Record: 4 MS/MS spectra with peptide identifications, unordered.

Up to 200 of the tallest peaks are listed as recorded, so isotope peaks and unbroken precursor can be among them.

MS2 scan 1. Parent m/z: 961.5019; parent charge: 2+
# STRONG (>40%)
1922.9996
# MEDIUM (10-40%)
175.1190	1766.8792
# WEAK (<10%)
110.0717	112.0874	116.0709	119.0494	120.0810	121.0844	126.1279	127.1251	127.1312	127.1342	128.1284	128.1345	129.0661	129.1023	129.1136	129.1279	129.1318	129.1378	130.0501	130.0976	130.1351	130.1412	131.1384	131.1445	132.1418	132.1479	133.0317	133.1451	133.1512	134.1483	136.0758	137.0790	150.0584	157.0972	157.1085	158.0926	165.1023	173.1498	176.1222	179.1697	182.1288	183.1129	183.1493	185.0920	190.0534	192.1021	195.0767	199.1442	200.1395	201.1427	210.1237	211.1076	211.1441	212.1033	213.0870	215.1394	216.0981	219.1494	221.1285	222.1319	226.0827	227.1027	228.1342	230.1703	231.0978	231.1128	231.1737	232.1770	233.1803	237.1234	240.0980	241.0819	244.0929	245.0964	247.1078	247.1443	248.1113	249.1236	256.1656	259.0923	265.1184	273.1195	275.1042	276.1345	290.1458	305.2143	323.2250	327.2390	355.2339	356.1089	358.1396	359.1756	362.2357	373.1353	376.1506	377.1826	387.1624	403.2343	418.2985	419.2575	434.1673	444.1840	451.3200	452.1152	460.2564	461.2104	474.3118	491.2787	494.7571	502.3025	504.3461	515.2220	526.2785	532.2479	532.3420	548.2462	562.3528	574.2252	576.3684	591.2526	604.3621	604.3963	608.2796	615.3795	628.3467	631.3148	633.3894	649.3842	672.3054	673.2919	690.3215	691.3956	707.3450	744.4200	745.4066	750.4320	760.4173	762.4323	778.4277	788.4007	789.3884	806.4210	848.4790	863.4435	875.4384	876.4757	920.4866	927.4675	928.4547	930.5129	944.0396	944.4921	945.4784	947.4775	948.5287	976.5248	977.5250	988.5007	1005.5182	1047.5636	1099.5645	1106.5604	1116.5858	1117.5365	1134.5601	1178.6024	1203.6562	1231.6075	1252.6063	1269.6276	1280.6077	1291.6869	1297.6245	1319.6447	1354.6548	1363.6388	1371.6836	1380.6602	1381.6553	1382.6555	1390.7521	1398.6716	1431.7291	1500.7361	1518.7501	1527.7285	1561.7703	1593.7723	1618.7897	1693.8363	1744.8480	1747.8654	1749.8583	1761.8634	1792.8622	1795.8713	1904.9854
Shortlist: {"[+304.2071]-GELSDGIAMLVAGNDR": 0.90}
Mods: a TMTpro tag on the N-terminus; Calculated monoisotopic mass: 1920.9900 Da; Share of listed intensity explained: 36%; Order not fixed by the main ion series: G13-N14
Fragment assignments: y1 175.1190, y2 290.1458, y4 461.2104, y5 532.2479, y6 631.3148, y8 875.4384, y11 1116.5858, y12 1231.6075, y14 1431.7291, b1 362.2357, b2 491.2787, b3 604.3621, b4 691.3956, b5 806.4210, b6 863.4435, b7 976.5248, b8 1047.5636, b9 1178.6024, b10 1291.6869, b11 1390.7521, y1-18 157.1085, y1-17 158.0926, y2-17 273.1195, y3-17 387.1624, y4-17 444.1840, y5-17 515.2220, y11-17 1099.5645, a3 576.3684, a5 778.4277, a7 948.5287, R-17 immonium 112.0874, R immonium 129.1136, intact tag 305.2143, tag reporter 126.1279, tag reporter 127.1251, tag reporter 127.1312, tag reporter 127.1342, tag reporter 128.1284, tag reporter 128.1345, tag reporter 129.1279, tag reporter 129.1318, tag reporter 129.1378, tag reporter 130.1351, tag reporter 130.1412, tag reporter 131.1384, tag reporter 131.1445, tag reporter 132.1418, tag reporter 132.1479, tag reporter 133.1451, tag reporter 133.1512, tag reporter 134.1483, y1 isotope 176.1222

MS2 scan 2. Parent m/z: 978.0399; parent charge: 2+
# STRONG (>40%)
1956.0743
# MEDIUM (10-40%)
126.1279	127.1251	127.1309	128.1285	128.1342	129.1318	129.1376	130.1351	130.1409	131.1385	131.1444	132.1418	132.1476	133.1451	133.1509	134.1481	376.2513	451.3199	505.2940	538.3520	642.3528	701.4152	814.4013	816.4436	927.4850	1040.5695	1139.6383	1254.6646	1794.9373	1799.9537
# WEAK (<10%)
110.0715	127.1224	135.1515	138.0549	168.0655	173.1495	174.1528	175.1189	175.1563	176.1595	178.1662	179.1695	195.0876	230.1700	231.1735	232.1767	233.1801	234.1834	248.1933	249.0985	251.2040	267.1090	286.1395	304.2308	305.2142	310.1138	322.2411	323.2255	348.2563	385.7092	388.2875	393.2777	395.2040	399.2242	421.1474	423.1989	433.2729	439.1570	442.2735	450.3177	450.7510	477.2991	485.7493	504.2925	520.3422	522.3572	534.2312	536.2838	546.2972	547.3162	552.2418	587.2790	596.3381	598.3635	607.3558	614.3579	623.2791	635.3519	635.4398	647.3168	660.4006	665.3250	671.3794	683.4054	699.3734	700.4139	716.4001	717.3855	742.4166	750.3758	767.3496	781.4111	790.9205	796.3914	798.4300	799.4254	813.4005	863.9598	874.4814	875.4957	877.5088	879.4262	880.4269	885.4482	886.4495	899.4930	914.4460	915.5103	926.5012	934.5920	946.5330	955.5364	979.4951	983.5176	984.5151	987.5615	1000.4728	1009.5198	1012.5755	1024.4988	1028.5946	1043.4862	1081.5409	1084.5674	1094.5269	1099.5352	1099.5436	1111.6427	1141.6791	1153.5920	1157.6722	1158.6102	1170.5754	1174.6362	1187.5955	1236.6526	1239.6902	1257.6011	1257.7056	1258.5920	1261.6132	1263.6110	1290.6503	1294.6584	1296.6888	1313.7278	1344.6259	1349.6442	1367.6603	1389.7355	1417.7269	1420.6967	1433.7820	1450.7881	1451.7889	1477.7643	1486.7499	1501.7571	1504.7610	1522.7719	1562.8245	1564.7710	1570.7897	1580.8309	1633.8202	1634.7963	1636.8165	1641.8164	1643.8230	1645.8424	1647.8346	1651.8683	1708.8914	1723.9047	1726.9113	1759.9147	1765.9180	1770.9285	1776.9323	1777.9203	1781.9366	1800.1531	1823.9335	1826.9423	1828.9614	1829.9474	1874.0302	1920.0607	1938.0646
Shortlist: {"[+304.2071]-AEHGDILVDYSK[+304.2071]": 0.99}
Mods: a TMTpro tag on the N-terminus and a TMTpro tag on K12; Calculated monoisotopic mass: 1954.0657 Da; Share of listed intensity explained: 73%; Order not fixed by the main ion series: none
Fragment assignments: y1 451.3199, y2 538.3520, y3 701.4152, y4 816.4436, y5 915.5103, y6 1028.5946, y7 1141.6791, y9 1313.7278, y10 1450.7881, b1 376.2513, b2 505.2940, b3 642.3528, b4 699.3734, b5 814.4013, b6 927.4850, b7 1040.5695, b8 1139.6383, b9 1254.6646, b10 1417.7269, b11 1504.7610, y2-18 520.3422, y3-18 683.4054, y4-18 798.4300, y8-17 1239.6902, y9-17 1296.6888, y10-17(2+) 717.3855, y11-18(2+) 781.4111, b5-18 796.3914, b9-18 1236.6526, b11-18 1486.7499, a1 348.2563, a2 477.2991, a3 614.3579, a4 671.3794, a6 899.4930, a7 1012.5755, a8 1111.6427, a10 1389.7355, int. HG 195.0876, int. EH-18 249.0985, int. EH 267.1090, int. GDI 286.1395, int. HGD 310.1138, int. GDIL 399.2242, int. HGDI 423.1989, int. EHGD 439.1570, H immonium 110.0715, intact tag 305.2142, tag reporter 126.1279, tag reporter 127.1224, tag reporter 127.1251, tag reporter 127.1309, tag reporter 128.1285, tag reporter 128.1342, tag reporter 129.1318, tag reporter 129.1376, tag reporter 130.1351, tag reporter 130.1409, tag reporter 131.1385, tag reporter 131.1444, tag reporter 132.1418, tag reporter 132.1476, tag reporter 133.1451, tag reporter 133.1509, tag reporter 134.1481, tag reporter 135.1515

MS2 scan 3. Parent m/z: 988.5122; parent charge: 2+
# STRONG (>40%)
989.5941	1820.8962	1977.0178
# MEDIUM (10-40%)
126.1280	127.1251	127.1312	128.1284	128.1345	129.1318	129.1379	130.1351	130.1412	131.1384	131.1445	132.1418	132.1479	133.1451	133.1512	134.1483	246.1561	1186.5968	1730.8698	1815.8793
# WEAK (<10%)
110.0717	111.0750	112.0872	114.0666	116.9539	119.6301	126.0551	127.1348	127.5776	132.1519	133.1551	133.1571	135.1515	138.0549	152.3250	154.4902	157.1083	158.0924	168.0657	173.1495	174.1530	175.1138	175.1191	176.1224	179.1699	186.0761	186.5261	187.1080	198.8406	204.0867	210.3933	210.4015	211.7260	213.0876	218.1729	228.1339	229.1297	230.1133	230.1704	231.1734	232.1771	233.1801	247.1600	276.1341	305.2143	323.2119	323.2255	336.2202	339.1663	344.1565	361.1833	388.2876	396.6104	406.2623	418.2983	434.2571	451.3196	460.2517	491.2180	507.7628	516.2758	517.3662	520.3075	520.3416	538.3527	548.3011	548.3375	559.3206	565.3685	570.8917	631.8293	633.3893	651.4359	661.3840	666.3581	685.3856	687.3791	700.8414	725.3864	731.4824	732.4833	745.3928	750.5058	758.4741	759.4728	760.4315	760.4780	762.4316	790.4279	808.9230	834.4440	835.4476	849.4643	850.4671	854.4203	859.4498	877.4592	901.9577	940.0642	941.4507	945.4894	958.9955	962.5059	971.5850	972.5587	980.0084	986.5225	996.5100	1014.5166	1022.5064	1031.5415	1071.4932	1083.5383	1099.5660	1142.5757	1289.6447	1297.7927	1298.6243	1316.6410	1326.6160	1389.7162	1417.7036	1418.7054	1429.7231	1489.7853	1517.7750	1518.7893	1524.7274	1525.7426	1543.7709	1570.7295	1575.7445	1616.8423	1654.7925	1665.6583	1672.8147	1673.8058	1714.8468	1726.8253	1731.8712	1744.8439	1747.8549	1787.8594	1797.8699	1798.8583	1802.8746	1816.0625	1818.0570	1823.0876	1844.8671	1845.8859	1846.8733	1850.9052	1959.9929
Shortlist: {"[+304.2071]-ENIESHQFQVVDAR": 0.99}
Mods: a TMTpro tag on the N-terminus; Calculated monoisotopic mass: 1975.0084 Da; Share of listed intensity explained: 55%; Order not fixed by the main ion series: none
Fragment assignments: y1 175.1191, y2 246.1561, y3 361.1833, y4 460.2517, y5 559.3206, y6 687.3791, y7 834.4440, y8 962.5059, y9 1099.5660, y10 1186.5968, b1 434.2571, b2 548.3011, b3 661.3840, b4 790.4279, b5 877.4592, b6 1014.5166, b7 1142.5757, b8 1289.6447, b9 1417.7036, b12 1730.8698, y1-18 157.1083, y1-17 158.0924, y2-17 229.1297, y3-17 344.1565, y11-17 1298.6243, y13-17 1525.7426, b5-18 859.4498, b6-18 996.5100, b9-17(2+) 700.8414, a1 406.2623, a2 520.3075, a3 633.3893, a4 762.4316, a5 849.4643, a6 986.5225, a9 1389.7162, H immonium 110.0717, R-17 immonium 112.0872, intact tag 305.2143, tag reporter 126.1280, tag reporter 127.1251, tag reporter 127.1312, tag reporter 127.1348, tag reporter 128.1284, tag reporter 128.1345, tag reporter 129.1318, tag reporter 129.1379, tag reporter 130.1351, tag reporter 130.1412, tag reporter 131.1384, tag reporter 131.1445, tag reporter 132.1418, tag reporter 132.1479, tag reporter 132.1519, tag reporter 133.1451, tag reporter 133.1512, tag reporter 133.1551, tag reporter 133.1571, tag reporter 134.1483, tag reporter 135.1515, y1 isotope 176.1224, y2 isotope 247.1600, a5 isotope 850.4671, b9 isotope 1418.7054, b12 isotope 1731.8712

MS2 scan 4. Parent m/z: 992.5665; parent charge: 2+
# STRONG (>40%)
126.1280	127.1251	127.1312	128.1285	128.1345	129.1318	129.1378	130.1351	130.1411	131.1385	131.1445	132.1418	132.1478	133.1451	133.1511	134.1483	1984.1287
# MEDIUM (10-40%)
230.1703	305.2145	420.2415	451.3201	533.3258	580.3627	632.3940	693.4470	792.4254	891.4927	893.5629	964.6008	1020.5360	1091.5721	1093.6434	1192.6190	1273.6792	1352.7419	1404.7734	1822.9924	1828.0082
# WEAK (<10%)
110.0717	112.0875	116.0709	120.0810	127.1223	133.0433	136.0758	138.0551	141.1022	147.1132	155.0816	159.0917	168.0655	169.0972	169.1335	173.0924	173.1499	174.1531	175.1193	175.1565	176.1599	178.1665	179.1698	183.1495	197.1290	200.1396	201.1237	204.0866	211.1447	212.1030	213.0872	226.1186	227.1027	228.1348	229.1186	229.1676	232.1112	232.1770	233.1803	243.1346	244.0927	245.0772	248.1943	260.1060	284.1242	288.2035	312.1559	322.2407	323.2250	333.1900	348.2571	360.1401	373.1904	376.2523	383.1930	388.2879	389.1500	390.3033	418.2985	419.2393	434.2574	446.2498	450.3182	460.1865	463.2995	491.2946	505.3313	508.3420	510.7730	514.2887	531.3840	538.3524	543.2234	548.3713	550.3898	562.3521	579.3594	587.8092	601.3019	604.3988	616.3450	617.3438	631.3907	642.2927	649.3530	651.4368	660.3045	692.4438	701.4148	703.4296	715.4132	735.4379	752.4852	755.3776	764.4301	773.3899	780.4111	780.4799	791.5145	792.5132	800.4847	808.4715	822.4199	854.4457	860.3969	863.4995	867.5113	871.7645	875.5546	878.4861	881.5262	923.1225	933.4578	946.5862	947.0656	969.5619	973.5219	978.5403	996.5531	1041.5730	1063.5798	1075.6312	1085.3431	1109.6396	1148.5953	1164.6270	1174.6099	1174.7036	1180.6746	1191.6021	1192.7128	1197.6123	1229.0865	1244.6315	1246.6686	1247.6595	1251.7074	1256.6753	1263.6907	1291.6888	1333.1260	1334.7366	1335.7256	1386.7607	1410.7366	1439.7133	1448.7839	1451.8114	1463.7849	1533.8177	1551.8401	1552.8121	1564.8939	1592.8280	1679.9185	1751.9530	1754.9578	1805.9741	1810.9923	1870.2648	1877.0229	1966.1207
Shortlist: {"[+304.2071]-DLVC[+57.0215]VEATVIEK[+304.2071]": 0.99}
Mods: a TMTpro tag on the N-terminus, carbamidomethylation on C4 and a TMTpro tag on K12; Calculated monoisotopic mass: 1983.1208 Da; Share of listed intensity explained: 84%; Order not fixed by the main ion series: none
Fragment assignments: y1 451.3201, y2 580.3627, y3 693.4470, y4 792.5132, y5 893.5629, y6 964.6008, y7 1093.6434, y8 1192.7128, y9 1352.7419, y10 1451.8114, y11 1564.8939, b1 420.2415, b2 533.3258, b3 632.3940, b4 792.4254, b5 891.4927, b6 1020.5360, b7 1091.5721, b8 1192.6190, b9 1291.6888, b10 1404.7734, b11 1533.8177, y2-18 562.3521, y5-18 875.5546, y6-18 946.5862, y7-18 1075.6312, y8-18 1174.7036, y9-18 1334.7366, b8-18 1174.6099, b9-18 1273.6792, b10-18 1386.7607, a2 505.3313, a3 604.3988, a4 764.4301, a5 863.4995, a7 1063.5798, a8 1164.6270, a9 1263.6907, prec 1984.1287, int. AT-18 155.0816, int. AT 173.0924, int. TV 201.1237, int. VE 229.1186, int. VC[+57.0215]-28 232.1112, int. IE 243.1346, int. VC[+57.0215] 260.1060, int. LVC[+57.0215] 373.1904, int. C[+57.0215]VE 389.1500, int. C[+57.0215]VEA 460.1865, C(cam) immonium 133.0433, intact tag 305.2145, tag reporter 126.1280, tag reporter 127.1223, tag reporter 127.1251, tag reporter 127.1312, tag reporter 128.1285, tag reporter 128.1345, tag reporter 129.1318, tag reporter 129.1378, tag reporter 130.1351, tag reporter 130.1411, tag reporter 131.1385, tag reporter 131.1445, tag reporter 132.1418, tag reporter 132.1478, tag reporter 133.1451, tag reporter 133.1511, tag reporter 134.1483

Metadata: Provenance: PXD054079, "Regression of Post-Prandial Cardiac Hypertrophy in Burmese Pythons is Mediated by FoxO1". The origin of the sample is Python bivittatus. The proteins had been digested by trypsin. Acquisition was done on Q Exactive HF-X. Multiply charged fragments may be listed at their singly charged m/z, since the data were charge-deconvoluted.